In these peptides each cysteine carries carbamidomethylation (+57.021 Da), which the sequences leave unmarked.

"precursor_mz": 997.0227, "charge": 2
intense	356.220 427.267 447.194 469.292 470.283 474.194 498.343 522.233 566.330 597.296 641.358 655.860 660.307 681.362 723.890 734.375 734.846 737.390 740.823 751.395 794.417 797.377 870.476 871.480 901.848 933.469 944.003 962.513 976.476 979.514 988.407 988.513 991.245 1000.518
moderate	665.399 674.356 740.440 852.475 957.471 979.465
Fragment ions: 797.377 (y6+), 734.375 (y13++), 427.267 (b4+), 641.358 (b6+ +VD), 870.476 (b8+ +QT), 655.860 (b13++), 737.390 (b14++ +Y), 751.395 (b7-H2O+), 988.513 (prec-NH3++)
Shortlist:
#1 KQAVVDQTVGGINYLMEK, probability 90%
Modified residues: none
Mass error: -2.1 ppm
Intensity explained: 26%
Bond coverage: 7 of 17
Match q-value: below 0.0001

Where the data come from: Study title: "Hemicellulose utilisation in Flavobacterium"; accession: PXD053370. The sample is from Flavobacterium sp. F52. Recorded for this sample: strain: DSM2064 (UW101); material: whole cells; medium: minimal A medium with xyloglucan. Protease for the digest: trypsin. The data come from Orbitrap Fusion.